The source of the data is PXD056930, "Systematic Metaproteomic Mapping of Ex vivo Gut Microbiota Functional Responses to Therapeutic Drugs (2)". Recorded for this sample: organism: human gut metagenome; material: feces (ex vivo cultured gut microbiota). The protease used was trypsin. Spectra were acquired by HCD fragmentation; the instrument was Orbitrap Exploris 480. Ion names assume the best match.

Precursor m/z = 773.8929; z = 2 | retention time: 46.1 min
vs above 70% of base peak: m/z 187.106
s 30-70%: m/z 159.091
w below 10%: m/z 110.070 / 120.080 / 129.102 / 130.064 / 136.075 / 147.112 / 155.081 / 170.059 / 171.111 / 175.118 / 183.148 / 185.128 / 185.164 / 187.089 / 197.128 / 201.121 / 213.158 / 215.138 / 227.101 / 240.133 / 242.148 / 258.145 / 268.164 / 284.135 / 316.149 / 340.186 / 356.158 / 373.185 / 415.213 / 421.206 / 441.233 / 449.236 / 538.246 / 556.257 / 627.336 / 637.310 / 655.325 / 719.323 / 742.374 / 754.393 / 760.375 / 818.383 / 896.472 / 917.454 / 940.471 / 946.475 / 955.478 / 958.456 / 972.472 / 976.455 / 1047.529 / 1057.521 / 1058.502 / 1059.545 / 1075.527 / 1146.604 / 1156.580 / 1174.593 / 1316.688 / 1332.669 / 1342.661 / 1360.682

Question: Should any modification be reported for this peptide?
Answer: None.

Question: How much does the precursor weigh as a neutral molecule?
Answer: In daltons, 1545.771, from (m/z − 1.00728) × 2.

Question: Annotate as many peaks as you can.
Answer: 187.106 -> y2 +PA, 373.185 -> y3 +W, 258.145 -> b2 +EK, 421.206 -> b3 +Y, 760.375 -> b6 +PEL, 976.455 -> b8 +TD, 1075.527 -> b9 +V, 1174.593 -> b10 +V, 240.133 -> b2-H2O, 742.374 -> b6-H2O, 1057.521 -> b9-H2O, 1058.502 -> b9-NH3, 1156.580 -> b10-H2O, 1342.661 -> b11-H2O, 1047.529 -> a9, 1146.604 -> a10, 197.128 -> internal-LT-H2O, 215.138 -> internal-LT, 227.101 -> internal-PE, 316.149 -> internal-TDV, 340.186 -> internal-PEL, 415.213 -> internal-TDVV, 441.233 -> internal-PELT, 556.257 -> internal-PELTD, 655.325 -> internal-PELTDV, 136.075 -> imm. Y, 159.091 -> imm. W

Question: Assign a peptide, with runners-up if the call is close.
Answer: EKYPELTDVVWPA
Match probability: 99%

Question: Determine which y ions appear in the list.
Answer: y2 and y3.